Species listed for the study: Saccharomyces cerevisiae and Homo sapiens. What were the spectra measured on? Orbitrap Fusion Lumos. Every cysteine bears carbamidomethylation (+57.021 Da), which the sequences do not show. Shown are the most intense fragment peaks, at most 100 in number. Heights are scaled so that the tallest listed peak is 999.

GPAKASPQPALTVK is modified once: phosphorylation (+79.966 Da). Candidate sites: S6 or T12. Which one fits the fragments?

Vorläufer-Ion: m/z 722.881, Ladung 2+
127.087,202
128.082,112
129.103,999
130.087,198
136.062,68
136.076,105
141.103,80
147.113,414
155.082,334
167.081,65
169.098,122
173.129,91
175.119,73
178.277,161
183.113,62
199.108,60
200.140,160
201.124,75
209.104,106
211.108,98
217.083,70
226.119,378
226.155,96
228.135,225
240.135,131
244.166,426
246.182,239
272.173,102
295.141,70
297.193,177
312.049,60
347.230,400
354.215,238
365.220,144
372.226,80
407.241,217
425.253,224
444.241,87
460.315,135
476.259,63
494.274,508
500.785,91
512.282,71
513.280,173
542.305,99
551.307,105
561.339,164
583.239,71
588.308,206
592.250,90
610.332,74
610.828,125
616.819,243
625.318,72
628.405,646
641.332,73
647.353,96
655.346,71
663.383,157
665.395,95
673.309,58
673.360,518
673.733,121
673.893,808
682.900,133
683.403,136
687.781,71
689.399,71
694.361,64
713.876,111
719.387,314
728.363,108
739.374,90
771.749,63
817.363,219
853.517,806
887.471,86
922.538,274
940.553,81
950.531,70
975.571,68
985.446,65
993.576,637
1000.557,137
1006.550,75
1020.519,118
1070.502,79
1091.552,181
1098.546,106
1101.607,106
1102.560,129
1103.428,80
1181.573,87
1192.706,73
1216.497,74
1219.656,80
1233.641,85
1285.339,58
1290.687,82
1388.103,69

It is on S6, making the peptide GPAKAS[+79.9663]PQPALTVK. When tested against y3 at 347.230, y6 at 628.405 and y8 at 853.517, the placement at S6 holds and the placement at T12 does not.

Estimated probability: 0.99
Peak identities:
mz,ion
127.09,a2
129.10,y1-H2O
130.09,y1-NH3
141.10,int. PA-CO
147.11,y1
155.08,b2
169.10,int. PA
173.13,int. TV-CO
183.11,int. TV-H2O
200.14,int. AK
201.12,int. TV
226.12,b3
246.18,y2
297.19,int. PAK
347.23,y3
354.22,b4
407.24,b5-H2O
425.25,b5
444.24,b10-H3PO4(2+)
460.32,y4
494.27,b6-H3PO4
500.79,b11-H3PO4(2+)
551.31,b12-H3PO4(2+)
561.34,y11-H3PO4(2+)
592.25,b6
610.33,y11(2+)
628.41,y6
673.89,parent-H3PO4(2+)
713.88,parent-H2O(2+)
719.39,b8-H3PO4
817.36,b8
853.52,y8
887.47,b10-H3PO4
922.54,y9-H3PO4
985.45,b10
993.58,y10-H3PO4
1000.56,b11-H3PO4
1020.52,y9
1091.55,y10
1098.55,b11
1101.61,b12-H3PO4
1181.57,b12-H2O
1192.71,y12-H3PO4
1219.66,y11
1290.69,y12